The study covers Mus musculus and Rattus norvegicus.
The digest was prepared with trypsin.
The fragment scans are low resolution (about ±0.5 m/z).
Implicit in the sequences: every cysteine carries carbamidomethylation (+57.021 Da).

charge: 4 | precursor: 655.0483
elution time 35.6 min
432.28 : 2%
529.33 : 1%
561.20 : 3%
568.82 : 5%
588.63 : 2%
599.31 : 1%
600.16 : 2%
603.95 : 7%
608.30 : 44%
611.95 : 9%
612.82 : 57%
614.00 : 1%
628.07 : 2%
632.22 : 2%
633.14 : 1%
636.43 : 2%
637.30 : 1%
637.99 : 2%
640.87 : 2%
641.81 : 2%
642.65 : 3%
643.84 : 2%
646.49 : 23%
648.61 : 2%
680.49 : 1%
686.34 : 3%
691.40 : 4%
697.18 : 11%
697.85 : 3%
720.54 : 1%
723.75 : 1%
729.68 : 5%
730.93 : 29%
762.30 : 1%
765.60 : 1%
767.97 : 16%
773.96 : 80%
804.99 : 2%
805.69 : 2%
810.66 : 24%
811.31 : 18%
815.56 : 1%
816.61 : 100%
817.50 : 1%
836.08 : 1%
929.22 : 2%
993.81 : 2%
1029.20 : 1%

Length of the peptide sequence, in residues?
Number of residues: 21.

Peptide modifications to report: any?
No reportable modification.

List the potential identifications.
GLQETQQERENEREEEAEQER
Confidence in the match: confident
Alternative assignments: n/a

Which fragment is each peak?
y3 432.28
y4 561.20
y13^3 568.82
y14^3 611.95
y16^3 697.18
y17^3 730.93
y18^3 773.96
y19^3 816.61